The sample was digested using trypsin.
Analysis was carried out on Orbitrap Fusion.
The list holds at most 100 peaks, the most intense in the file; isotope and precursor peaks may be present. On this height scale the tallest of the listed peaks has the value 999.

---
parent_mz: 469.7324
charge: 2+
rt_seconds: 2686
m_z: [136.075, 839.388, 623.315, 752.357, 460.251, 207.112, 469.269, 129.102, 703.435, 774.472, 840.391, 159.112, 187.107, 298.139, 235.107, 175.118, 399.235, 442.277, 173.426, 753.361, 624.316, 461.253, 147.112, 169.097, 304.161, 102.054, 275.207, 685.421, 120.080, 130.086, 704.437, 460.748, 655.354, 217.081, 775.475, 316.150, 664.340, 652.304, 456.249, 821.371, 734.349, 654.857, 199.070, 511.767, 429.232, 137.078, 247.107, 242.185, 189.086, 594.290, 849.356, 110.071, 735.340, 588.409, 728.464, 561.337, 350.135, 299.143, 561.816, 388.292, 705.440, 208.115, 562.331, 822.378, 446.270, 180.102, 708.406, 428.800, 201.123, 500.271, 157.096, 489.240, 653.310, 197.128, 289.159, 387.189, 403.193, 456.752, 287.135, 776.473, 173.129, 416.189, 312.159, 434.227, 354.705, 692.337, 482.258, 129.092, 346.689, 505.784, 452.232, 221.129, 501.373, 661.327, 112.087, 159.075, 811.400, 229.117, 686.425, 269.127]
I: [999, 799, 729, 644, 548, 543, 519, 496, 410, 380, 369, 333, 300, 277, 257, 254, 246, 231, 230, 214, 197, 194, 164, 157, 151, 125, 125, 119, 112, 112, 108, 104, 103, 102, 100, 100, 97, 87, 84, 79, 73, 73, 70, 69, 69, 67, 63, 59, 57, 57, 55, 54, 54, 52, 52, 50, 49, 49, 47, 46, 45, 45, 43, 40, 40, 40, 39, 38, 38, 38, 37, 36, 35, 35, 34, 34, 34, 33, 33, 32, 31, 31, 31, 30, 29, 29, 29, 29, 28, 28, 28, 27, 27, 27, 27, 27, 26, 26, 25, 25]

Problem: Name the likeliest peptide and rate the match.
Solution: VSEYGVER, probability 0.99

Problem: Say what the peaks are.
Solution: imm E 102.05, imm R-17 112.09, internal GV-28 129.10, imm Y 136.08, imm Y iso1 137.08, internal GV 157.10, a2 159.11, b2-18 169.10, y1 175.12, b2 187.11, internal SE-28 189.09, internal SE-18 199.07, internal VE-28 201.12, internal SE 217.08, internal VE 229.12, y2-17 287.14, b3-18 298.14, b3-18 iso1 299.14, y2 304.16, y5^2 312.16, b3 316.15, internal EYG 350.14, y4 460.25, y4 iso1 461.25, y5 623.32, y5 iso1 624.32, y6-18 734.35, y6 752.36, y6 iso1 753.36, y7-18 821.37, y7-18 iso1 822.38, y7 839.39, y7 iso1 840.39

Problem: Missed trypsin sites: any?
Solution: It has none.

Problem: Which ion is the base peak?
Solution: m/z 136.075: imm Y, the immonium ion of tyrosine.

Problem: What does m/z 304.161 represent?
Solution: Peak at m/z 304.161, assigned y2: the last 2 residues (ER), charge 1+.

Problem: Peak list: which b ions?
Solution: b2 and b3.